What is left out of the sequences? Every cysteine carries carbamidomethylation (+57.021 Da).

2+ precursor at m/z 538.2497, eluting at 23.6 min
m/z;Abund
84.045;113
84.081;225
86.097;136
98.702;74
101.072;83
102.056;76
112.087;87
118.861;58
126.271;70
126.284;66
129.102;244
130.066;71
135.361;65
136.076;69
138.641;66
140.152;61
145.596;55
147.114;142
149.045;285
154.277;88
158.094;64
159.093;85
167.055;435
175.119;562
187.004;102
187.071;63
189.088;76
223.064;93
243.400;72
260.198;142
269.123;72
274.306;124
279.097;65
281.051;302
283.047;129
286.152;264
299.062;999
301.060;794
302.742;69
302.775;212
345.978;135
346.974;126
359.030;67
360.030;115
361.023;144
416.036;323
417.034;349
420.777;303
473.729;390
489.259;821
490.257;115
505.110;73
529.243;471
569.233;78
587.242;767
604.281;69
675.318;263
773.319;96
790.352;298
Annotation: {"175.12": "y1 +R", "489.26": "y3 +WQ", "604.28": "y4 +D", "675.32": "y5 +A", "790.35": "y6 +D", "473.73": "y7²⁺ +R", "286.15": "b2 +ER", "587.24": "b5 +DAD", "773.32": "b6 +W", "158.09": "y1-NH3", "269.12": "b2-NH3", "569.23": "b5-H2O", "102.06": "a1", "529.24": "p-H2O²⁺", "84.05": "immonium E-H2O", "101.07": "immonium Q", "112.09": "immonium R-NH3", "159.09": "immonium W"}
Hits:
  ERDADWQR, probability 99%
Modifications: none | Elemental formula: C44H66N16O16 | Error: +0.5 ppm | Backbone bonds with an ion: 7 of 7 | Neutral mass: 1074.485 Da

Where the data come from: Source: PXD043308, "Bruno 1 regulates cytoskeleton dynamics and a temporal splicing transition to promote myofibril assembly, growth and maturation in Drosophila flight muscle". The biological source of the sample is Drosophila melanogaster. Experimental condition: material: flight muscle. Protein digestion was performed with trypsin. For these measurements the instrument was Q Exactive HF and fragmentation was done by HCD.